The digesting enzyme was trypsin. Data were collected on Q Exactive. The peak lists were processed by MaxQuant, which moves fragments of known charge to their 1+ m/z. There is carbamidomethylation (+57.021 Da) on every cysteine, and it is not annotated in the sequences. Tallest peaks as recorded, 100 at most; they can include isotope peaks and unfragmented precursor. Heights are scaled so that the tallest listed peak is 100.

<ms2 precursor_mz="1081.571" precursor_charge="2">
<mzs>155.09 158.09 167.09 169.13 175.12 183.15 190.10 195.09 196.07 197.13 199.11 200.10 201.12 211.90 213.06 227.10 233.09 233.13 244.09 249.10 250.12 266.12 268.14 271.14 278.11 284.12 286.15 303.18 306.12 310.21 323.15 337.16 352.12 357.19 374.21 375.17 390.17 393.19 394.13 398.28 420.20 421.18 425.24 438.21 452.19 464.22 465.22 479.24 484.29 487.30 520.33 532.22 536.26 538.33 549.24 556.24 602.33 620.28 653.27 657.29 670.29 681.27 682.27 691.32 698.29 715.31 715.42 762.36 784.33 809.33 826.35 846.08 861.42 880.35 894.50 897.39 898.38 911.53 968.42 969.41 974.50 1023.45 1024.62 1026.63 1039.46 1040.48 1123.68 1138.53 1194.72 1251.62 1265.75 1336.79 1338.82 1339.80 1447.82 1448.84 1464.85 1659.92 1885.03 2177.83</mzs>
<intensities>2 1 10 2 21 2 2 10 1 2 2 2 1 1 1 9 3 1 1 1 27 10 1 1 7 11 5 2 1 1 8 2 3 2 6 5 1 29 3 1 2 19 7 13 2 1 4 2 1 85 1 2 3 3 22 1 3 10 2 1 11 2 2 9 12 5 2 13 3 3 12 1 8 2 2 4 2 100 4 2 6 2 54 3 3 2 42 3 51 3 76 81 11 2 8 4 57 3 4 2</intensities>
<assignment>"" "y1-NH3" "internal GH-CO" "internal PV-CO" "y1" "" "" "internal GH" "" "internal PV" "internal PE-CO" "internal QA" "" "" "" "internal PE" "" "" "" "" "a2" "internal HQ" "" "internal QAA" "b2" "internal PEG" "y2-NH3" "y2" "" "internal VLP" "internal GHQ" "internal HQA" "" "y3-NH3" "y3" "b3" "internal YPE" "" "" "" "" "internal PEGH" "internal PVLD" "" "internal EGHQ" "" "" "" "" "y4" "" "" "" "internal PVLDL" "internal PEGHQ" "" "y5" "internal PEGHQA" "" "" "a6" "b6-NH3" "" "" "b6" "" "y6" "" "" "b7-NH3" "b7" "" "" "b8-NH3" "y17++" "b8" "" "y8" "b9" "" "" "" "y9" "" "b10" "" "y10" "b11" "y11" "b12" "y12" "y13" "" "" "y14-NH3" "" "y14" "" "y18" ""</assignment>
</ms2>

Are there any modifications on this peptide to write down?
Negative.

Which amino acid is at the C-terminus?
That is arginine (R).

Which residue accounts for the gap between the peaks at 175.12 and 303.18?
With a residue mass of 128.06, glutamine (Q) matches the gap of 128.06.

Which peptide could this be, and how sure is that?
NYPEGHQAAAVLPVLDLAQR
Match confidence: 99%

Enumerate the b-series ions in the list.
b2, b3, b6, b7, b8, b9, b10, b11 and b12.